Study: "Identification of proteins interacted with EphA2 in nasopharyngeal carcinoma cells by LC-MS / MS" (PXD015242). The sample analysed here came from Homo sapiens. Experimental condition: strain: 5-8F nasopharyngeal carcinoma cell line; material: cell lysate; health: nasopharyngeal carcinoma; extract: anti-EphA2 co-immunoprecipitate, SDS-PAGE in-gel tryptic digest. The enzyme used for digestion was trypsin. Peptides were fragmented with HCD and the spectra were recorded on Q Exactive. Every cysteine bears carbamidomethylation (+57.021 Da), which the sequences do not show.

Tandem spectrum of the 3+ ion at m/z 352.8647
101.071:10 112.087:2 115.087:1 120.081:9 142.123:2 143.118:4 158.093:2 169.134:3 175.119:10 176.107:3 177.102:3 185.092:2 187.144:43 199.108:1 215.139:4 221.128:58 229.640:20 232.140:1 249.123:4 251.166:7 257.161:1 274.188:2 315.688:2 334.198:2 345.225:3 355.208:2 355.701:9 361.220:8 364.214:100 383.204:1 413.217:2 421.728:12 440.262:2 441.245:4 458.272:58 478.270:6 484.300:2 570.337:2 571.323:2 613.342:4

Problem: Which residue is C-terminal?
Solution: It is arginine (R).

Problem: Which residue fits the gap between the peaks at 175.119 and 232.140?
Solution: Observed difference: 57.021. Matching residue: glycine (G). Residue mass: 57.021.

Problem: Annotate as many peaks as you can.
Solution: 175.119 y1, 232.140 y2, 345.225 y3, 251.166 y4++, 315.688 y5++, 364.214 y6++, 421.728 y7++, 478.270 y8++, 215.139 b2, 158.093 y1-NH3, 484.300 y4-NH3, 613.342 y5-NH3, 355.208 y6-H2O++, 355.701 y6-NH3++, 413.217 y7-NH3++, 187.144 a2, 383.204 int(PER), 112.087 immonium R-NH3

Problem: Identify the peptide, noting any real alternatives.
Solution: TLDPERLGR
Match confidence: 0.99
Alternative assignments: none in contention

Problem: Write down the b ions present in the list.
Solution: b2.

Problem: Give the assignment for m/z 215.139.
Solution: Peak at m/z 215.139, assigned b2: the first 2 residues (TL), charge 1+.